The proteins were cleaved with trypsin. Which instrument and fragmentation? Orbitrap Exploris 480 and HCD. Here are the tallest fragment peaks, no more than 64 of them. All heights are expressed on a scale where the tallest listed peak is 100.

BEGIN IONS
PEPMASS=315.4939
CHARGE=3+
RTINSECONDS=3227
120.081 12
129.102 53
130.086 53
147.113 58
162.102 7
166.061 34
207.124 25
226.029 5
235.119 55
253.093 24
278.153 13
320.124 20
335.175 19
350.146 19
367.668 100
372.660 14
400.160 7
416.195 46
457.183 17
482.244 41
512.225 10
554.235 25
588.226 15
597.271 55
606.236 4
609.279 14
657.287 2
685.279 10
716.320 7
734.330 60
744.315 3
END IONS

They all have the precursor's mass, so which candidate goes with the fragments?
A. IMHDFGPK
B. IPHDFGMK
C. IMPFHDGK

B, i.e. IPHDFGMK. Number of matched b and y ions: 2 for A, 8 for B and 2 for C.

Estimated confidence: near certain, 99%
Fragment ions: 120.081 [Imm-F] | 129.102 [y1-H2O] | 130.086 [y1-NH3] | 147.113 [y1] | 207.124 [int. PH-CO] | 235.119 [int. PH] | 253.093 [int. HD] | 278.153 [y2] | 320.124 [int. DFG] | 335.175 [y3] | 350.146 [int. PHD] | 367.668 [y6(2+)] | 400.160 [int. HDF] | 416.195 [y7(2+)] | 457.183 [int. HDFG] | 482.244 [y4] | 554.235 [int. PHDFG] | 597.271 [y5] | 685.279 [int. PHDFGM] | 716.320 [y6-H2O] | 734.330 [y6]